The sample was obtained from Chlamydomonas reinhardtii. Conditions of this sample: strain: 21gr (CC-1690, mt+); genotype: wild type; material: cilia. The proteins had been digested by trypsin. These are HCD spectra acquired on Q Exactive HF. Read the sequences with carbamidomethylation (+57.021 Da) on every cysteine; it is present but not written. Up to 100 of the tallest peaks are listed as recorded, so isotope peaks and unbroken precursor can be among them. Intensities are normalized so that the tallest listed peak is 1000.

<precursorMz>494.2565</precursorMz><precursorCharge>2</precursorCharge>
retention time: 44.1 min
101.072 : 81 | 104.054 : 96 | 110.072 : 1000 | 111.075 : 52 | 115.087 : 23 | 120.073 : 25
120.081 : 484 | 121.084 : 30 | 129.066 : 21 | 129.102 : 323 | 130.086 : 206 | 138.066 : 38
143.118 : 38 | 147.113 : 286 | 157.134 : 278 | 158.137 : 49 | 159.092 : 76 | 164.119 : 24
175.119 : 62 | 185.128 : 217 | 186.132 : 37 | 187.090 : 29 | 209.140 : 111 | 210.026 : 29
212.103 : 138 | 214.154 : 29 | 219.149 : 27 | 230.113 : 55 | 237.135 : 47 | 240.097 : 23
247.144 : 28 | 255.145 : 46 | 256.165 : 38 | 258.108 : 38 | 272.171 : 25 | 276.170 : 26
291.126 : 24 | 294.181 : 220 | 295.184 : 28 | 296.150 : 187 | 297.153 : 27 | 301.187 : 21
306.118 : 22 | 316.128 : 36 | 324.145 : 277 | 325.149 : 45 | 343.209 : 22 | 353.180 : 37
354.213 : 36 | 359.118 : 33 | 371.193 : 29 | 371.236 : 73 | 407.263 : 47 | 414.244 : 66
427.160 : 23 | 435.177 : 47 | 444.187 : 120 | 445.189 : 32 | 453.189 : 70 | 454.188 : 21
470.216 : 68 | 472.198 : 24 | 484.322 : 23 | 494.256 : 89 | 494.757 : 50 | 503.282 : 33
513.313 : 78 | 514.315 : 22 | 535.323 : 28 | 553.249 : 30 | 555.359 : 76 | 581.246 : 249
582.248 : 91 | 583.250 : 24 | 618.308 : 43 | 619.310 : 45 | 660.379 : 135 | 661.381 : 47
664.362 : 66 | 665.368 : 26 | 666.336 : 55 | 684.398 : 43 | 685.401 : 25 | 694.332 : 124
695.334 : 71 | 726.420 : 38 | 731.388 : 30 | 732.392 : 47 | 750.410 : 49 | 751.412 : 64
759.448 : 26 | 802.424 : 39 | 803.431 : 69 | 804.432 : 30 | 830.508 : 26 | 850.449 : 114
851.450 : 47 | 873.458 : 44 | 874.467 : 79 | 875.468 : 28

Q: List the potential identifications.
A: HWEQIFK - 0.99

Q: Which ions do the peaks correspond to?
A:
* 147.113 = y1
* 294.181 = y2
* 407.263 = y3
* 535.323 = y4
* 664.362 = y5
* 850.449 = y6
* 324.145 = b2
* 453.189 = b3
* 581.246 = b4
* 291.126 = b4++
* 694.332 = b5
* 129.102 = y1-H2O
* 130.086 = y1-NH3
* 276.170 = y2-H2O
* 435.177 = b3-H2O
* 296.150 = a2
* 553.249 = a4
* 666.336 = a5
* 494.256 = prec++
* 230.113 = int(EQ-CO)
* 240.097 = int(EQ-H2O)
* 258.108 = int(EQ)
* 316.128 = int(WE)
* 353.180 = int(EQI-H2O)
* 371.193 = int(EQI)
* 444.187 = int(WEQ)
* 101.072 = immonium Q
* 110.072 = immonium H
* 120.081 = immonium F
* 159.092 = immonium W
* 111.075 = immonium H M+1
* 121.084 = immonium F M+1
* 295.184 = y2 M+1
* 297.153 = a2 M+1
* 325.149 = b2 M+1
* 445.189 = int(WEQ) M+1
* 454.188 = b3 M+1
* 494.757 = prec++ M+1
* 582.248 = b4 M+1
* 583.250 = b4 M+2
* 665.368 = y5 M+1
* 695.334 = b5 M+1
* 851.450 = y6 M+1
Likely co-fragmented peptide: IAALDDQLK [z=2] - b2 185.128, b3 256.165, y4 503.282, y5 618.308, y6 731.388